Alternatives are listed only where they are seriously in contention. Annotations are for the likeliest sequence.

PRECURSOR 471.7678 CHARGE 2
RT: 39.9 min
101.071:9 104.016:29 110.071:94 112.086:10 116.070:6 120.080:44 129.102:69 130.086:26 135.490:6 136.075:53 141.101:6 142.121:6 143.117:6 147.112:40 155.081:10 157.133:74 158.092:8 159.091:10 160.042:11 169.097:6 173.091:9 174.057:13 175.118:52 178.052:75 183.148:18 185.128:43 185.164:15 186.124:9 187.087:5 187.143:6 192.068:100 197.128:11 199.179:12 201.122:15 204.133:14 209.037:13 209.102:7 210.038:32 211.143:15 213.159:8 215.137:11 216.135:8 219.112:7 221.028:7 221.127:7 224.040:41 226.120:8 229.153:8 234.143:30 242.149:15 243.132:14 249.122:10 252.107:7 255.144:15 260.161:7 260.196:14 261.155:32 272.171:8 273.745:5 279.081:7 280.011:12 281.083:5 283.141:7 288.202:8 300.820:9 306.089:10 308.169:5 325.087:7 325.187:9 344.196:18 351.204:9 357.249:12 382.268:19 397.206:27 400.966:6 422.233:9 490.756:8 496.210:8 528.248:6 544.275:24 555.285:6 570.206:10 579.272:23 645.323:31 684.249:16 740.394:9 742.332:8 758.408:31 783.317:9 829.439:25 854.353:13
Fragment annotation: 147.112 y1 +K, 234.143 y2 +S, 397.206 y3 +Y, 544.275 y4 +F, 645.323 y5 +T, 758.408 y6 +L, 829.439 y7 +A, 185.128 b2 +LA, 129.102 y1-H2O, 130.086 y1-NH3, 216.135 y2-H2O, 740.394 y6-H2O, 157.133 a2, 120.080 immonium F, 136.075 immonium Y
Possible sequences:
1) LALTFYSK, probability 0.99
Molecular formula: C46H71N9O12
Monoisotopic mass: 941.5222 Da
Precursor mass error: -1.2 ppm
Bond coverage: 7 of 7
Precursor neutral mass: 941.521 Da
Residues whose order the peaks leave open: none

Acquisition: Proteins were cut into peptides with trypsin. Spectrometer: Q Exactive HF.